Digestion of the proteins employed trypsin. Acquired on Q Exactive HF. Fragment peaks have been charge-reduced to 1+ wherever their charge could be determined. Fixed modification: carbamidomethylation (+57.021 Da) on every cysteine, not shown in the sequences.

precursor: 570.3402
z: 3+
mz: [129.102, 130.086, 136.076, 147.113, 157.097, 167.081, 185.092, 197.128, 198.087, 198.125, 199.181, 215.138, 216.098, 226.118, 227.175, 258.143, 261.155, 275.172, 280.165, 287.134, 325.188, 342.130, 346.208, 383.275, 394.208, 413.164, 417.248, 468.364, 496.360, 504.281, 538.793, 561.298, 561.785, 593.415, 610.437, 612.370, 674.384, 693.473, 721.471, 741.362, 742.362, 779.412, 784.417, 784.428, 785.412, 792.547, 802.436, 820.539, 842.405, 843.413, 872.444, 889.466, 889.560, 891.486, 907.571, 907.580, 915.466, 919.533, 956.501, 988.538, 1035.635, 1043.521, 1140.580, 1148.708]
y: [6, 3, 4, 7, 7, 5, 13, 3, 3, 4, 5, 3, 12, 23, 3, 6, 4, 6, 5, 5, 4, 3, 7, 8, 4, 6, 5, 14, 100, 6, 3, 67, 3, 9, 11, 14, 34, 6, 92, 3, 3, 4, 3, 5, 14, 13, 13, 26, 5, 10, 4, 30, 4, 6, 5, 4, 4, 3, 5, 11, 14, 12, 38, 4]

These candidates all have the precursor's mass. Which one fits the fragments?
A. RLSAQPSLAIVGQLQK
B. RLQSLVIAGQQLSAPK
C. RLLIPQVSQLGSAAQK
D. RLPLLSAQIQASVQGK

Best fit: C
The number of matched b and y ions is 2 for A, 1 for B, 18 for C and 2 for D.

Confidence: 0.99
Identified fragments: 496.360 [b4]; 721.471 [b6]; 561.298 [y6]; 674.384 [y7]; 889.466 [y9]; 820.539 [b7]; 226.118 [internal-PQ]; 785.412 [y8-NH3]; 1035.635 [b9]; 468.364 [a4]; 802.436 [y8]; 792.547 [a7]; 216.098 [internal-SQ]; 988.538 [y10]; 593.415 [b5]; 383.275 [b3]; 147.113 [y1]; 346.208 [y3]; 129.102 [y1-H2O]; 693.473 [a6]; 258.143 [y2-NH3]; 504.281 [y5]; 275.172 [y2]; 417.248 [y4]; 287.134 [internal-GSAA]; 199.181 [internal-LL-CO]; 907.571 [b8]; 784.428 [y8-H2O]; 325.188 [internal-PQV]; 889.560 [b8-H2O]; 198.125 [internal-PQ-CO]; 1148.708 [b10]; 872.444 [y9-NH3]; 130.086 [y1-NH3]; 198.087 [internal-SQ-H2O]; 227.175 [internal-LL]